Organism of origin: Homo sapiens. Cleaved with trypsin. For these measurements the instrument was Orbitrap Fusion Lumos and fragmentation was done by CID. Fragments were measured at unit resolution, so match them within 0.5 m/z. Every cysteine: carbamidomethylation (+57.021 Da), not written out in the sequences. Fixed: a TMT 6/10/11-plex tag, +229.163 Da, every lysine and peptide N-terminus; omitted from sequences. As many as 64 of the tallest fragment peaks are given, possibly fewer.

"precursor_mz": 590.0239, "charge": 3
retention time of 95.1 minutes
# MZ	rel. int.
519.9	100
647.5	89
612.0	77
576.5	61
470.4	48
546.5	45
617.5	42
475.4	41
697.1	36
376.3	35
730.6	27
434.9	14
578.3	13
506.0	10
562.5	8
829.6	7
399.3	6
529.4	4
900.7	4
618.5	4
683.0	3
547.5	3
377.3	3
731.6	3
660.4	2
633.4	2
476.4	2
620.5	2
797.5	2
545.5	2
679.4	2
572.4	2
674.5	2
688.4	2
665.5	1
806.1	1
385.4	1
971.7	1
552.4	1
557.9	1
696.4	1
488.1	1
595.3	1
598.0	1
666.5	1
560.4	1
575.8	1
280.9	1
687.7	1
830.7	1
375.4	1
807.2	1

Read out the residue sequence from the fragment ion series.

The precursor m/z of 590.0239 at charge 3+ translates to a neutral mass of 1767.050 Da.

y series read C-terminus first; origin at water plus a proton (19.018):
y1 376.3: +357.3 = K(+229.16)
y2 475.4: +99.1 = V
y3 546.5: +71.1 = A
y4 617.5: +71.0 = A
y5 730.6: +113.1 = L/I
y6 829.6: +99.0 = V
y7 900.7: +71.1 = A
From the last y ion up to MH+: 867.4 = an open gap

b ladder from the N-terminus, baseline proton = 1.007:
b 529.4: +528.4 = possibly L/I + W, after taking off the terminal +229.16
b 660.4: +131.0 = M

Across the two ladders, b 660.4 to the complement of y 900.7: 208.0 = possibly A + H

Putting the steps together: [528.4]M[208.0]AVLAAVK. This is not a full sequence. L stands for leucine or isoleucine, which have the same mass.

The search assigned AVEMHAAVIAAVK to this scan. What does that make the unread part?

528.4 = [TMT6plex]-AVE (calculated 528.311)
208.0 = HA (calculated 208.096)
Its calculated mass is 1767.048 Da, and the precursor gives 1767.050.

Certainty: 99%
Fragment ions:
y1	376.3
y1 iso1	377.3
b5(2+)	399.3
b6(2+)	434.9
b7(2+)	470.4
y2	475.4
y2 iso1	476.4
b8(2+)	519.9
b3	529.4
y3	546.5
y3 iso1	547.5
b9(2+)	576.5
b10(2+)	612.0
y4	617.5
y4 iso1	618.5
y10(2+)	620.5
b11(2+)	647.5
b4	660.4
b12(2+)	697.1
y5	730.6
y5 iso1	731.6
y6	829.6
y6 iso1	830.7
y7	900.7